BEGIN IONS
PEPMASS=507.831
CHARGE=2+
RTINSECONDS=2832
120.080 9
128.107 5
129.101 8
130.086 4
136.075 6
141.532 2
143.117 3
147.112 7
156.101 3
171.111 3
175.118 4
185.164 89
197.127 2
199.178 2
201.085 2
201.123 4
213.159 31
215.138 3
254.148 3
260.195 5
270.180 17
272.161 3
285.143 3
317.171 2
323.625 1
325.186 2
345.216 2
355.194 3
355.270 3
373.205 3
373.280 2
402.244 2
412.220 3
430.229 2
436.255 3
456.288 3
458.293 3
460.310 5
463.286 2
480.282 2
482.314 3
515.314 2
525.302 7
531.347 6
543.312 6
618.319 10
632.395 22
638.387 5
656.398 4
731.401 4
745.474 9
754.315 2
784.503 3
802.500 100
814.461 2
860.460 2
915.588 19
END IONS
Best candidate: VLGLTASLIK [0.99]
Modified residues: none
Elemental formula: C47H87N11O13
Theoretical neutral mass: 1013.6485 Da
Share of listed intensity explained: 76%
Order not fixed by the main ion series: none
Interpreted peaks: 147.112 -> y1 +K; 260.195 -> y2 +I; 373.280 -> y3 +L; 460.310 -> y4 +S; 531.347 -> y5 +A; 632.395 -> y6 +T; 745.474 -> y7 +L; 802.500 -> y8 +G; 915.588 -> y9 +L; 458.293 -> y9^2; 213.159 -> b2 +VL; 270.180 -> b3 +G; 129.101 -> y1-H2O; 130.086 -> y1-NH3; 355.270 -> y3-H2O; 185.164 -> a2; 143.117 -> internal LG-CO; 171.111 -> internal LG; 197.127 -> internal LT-H2O; 201.123 -> internal SL; 215.138 -> internal LT; 254.148 -> internal GLT-H2O; 272.161 -> internal GLT; 373.205 -> internal LTAS

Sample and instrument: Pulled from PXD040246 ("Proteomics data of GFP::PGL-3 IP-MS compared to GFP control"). Organism: Caenorhabditis elegans. Conditions of this sample: material: embryos; treatment: heat stress (26 °C); extract: GFP-Trap immunoprecipitation. Enzyme used for proteolysis: trypsin. Mass spectrometer Orbitrap Exploris 480, fragmentation HCD.